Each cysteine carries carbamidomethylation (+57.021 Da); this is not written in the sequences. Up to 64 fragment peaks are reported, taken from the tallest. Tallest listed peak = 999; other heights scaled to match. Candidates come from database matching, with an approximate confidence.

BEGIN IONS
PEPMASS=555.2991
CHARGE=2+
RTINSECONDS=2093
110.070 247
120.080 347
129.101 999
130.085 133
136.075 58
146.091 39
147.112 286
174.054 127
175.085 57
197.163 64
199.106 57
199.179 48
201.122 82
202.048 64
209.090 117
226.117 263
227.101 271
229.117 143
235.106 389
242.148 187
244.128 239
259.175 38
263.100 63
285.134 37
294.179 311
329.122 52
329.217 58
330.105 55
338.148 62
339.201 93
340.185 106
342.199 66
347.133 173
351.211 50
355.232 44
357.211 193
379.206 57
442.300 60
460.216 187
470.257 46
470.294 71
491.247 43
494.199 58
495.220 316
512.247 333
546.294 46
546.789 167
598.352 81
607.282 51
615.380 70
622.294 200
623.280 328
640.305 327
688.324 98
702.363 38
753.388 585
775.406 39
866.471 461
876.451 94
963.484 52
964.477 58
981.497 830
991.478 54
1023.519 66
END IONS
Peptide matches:
  KDILQW[+31.9898]FK	90%
PTMs: dioxidation on W6
Theoretical neutral mass: 1108.5917 Da
Precursor mass error: -7.2 ppm
Explained intensity: 79%
Bonds covered: 7 of 7
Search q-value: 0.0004
Protein match: Type III restriction enzyme, res subunit (Fjoh_2849, A5FG06)
Position in protein: 287-294
Taxon: Flavobacterium johnsoniae
Neutral mass: 1108.584 Da
Identified fragments: 120.080 is immonium F; 129.101 is y1-H2O; 130.085 is y1-NH3; 147.112 is y1; 201.122 is int(DI-CO); 226.117 is b2-H2O; 227.101 is b2-NH3; 229.117 is int(DI); 242.148 is int(LQ); 244.128 is b2; 294.179 is y2; 329.217 is a3; 339.201 is b3-H2O; 340.185 is b3-NH3; 342.199 is int(DIL); 347.133 is int(QW[+31.9898]); 355.232 is int(ILQ); 357.211 is b3; 442.300 is a4; 460.216 is int(LQW[+31.9898]); 470.257 is int(DILQ); 470.294 is b4; 494.199 is int(QW[+31.9898]F); 495.220 is y3-NH3; 512.247 is y3; 546.294 is precursor-H2O 2+; 546.789 is precursor-NH3 2+; 598.352 is b5; 607.282 is int(LQW[+31.9898]F); 622.294 is y4-H2O; 623.280 is y4-NH3; 640.305 is y4; 753.388 is y5; 866.471 is y6; 963.484 is b7; 964.477 is y7-NH3; 981.497 is y7

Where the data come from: In terms of species, the sample is from Flavobacterium johnsoniae UW101. Experimental condition: strain: UW101; material: soluble fraction; extract: SDS-PAGE gel bands, trypsin digest. Cleaved with trypsin. Spectrometer: Orbitrap Fusion Lumos.